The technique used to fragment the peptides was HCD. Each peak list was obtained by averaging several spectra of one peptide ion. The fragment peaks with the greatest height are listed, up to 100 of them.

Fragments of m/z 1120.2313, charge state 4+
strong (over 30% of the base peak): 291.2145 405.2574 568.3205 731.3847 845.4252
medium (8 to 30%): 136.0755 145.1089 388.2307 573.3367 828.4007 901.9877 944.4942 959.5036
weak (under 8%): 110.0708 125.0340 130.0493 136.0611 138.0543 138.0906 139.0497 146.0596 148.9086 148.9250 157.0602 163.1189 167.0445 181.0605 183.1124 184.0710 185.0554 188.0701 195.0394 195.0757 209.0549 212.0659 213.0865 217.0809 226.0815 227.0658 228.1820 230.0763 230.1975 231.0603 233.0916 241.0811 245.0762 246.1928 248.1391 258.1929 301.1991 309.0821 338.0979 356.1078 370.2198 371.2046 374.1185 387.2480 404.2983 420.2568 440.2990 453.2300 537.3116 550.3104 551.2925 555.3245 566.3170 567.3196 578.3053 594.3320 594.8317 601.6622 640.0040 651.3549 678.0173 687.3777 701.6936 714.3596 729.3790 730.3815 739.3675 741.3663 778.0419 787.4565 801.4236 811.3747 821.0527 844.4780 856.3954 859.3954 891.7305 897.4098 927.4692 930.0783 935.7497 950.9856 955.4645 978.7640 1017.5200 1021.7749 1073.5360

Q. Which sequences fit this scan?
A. [iTRAQ4plex]-LISDNNK[iTRAQ4plex]NNK[iTRAQ4plex]NDDNS[Phospho]DDEDDDEEEDEVNYYNK[iTRAQ4plex] [99%]

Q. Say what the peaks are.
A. 568.3205 = y3 | 845.4252 = y5 | 405.2574 = y2 | 731.3847 = y4 | 291.2145 = y1 | 573.3367 = b4 | 388.2307 = y2-NH3 | 944.4942 = y6 | 145.1089 = tag ion | 136.0755 = immonium Y | 901.9877 = b12(2+) | 959.5036 = b13(2+) | 828.4007 = y5-NH3 | 640.0040 = b13(3+) | 245.0762 = int. DE | 787.4565 = b10(2+) | 601.6622 = b12(3+) | 651.3549 = b9(2+) | 594.3320 = b8(2+) | 537.3116 = b7(2+) | 551.2925 = y3-NH3 | 844.4780 = b11(2+) | 687.3777 = b5 | 440.2990 = b3-H2O | 258.1929 = b1 | 801.4236 = b6 | 927.4692 = y6-NH3 | 227.0658 = int. DE-H2O | 550.3104 = y3-H2O | 891.7305 = b19(3+) | 387.2480 = y2-H2O | 714.3596 = y4-NH3 | 678.0173 = b14(3+) | 356.1078 = int. DEE-H2O | 555.3245 = b4-H2O | 230.0763 = int. DN | 217.0809 = int. DE-CO | 1073.5360 = y7 | 950.9856 = b13-NH3(2+) | 230.1975 = a1 | 231.0603 = int. DD | 374.1185 = int. DEE

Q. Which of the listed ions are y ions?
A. y1, y2, y3, y4, y5, y6 and y7.

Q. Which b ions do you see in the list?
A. b1, b4, b5, b6, b7, b8, b9, b10, b11, b12, b13, b14 and b19.

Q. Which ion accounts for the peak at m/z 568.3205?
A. The identity of the m/z 568.3205 peak is y3: the last 3 residues (YNK), charge 1+.